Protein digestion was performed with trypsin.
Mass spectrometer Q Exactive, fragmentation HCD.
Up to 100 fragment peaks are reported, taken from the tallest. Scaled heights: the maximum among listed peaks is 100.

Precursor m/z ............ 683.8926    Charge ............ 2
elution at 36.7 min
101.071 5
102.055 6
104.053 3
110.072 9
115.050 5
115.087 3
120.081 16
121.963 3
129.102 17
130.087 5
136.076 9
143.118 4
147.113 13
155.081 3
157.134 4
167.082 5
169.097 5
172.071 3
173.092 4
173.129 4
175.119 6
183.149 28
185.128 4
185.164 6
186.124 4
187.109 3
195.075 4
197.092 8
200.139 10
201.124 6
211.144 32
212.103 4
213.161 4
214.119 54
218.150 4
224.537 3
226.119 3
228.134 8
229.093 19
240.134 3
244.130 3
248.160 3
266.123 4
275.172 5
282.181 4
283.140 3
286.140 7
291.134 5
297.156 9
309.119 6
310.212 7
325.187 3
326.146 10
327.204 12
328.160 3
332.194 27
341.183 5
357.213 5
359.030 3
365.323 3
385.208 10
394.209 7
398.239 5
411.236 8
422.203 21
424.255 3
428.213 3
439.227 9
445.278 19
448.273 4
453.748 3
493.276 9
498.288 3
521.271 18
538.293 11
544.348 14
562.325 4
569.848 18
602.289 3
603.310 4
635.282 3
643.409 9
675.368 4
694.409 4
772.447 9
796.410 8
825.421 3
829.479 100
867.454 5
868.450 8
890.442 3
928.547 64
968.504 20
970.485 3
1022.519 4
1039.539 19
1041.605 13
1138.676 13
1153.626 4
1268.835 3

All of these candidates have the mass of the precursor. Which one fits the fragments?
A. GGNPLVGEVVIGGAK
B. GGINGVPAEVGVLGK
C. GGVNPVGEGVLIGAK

It is A, GGNPLVGEVVIGGAK. Matched ions (b and y): 17 for A, 4 for B and 6 for C.

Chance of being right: 0.99
Annotation: 102.055 -> immonium E, 115.050 -> b2, 129.102 -> y1-H2O, 130.087 -> y1-NH3, 147.113 -> y1, 172.071 -> int. GN, 183.149 -> int. PL-CO, 185.164 -> int. LV-CO, 200.139 -> y2-H2O, 201.124 -> y2-NH3, 211.144 -> int. PL, 212.103 -> int. NP, 213.161 -> int. LV, 218.150 -> y2, 228.134 -> int. IGG, 229.093 -> b3, 275.172 -> y3, 286.140 -> int. VGE, 309.119 -> b4-NH3, 310.212 -> int. PLV, 325.187 -> int. NPL, 326.146 -> b4, 332.194 -> y4, 385.208 -> int. VGEV, 411.236 -> a5, 422.203 -> b5-NH3, 424.255 -> int. NPLV, 439.227 -> b5, 445.278 -> y5, 521.271 -> b6-NH3, 538.293 -> b6, 544.348 -> y6, 569.848 -> y12^2, 643.409 -> y7, 675.368 -> p-NH3^2, 772.447 -> y8, 829.479 -> y9, 928.547 -> y10, 1138.676 -> y12
Likely interfering peptide: VNIATASFNSLTK (2+, m/z 683.37): 214.119 -> b2, 248.160 -> y2, 327.204 -> b3, 398.239 -> b4, 867.454 -> y8, 968.504 -> y9, 1039.539 -> y10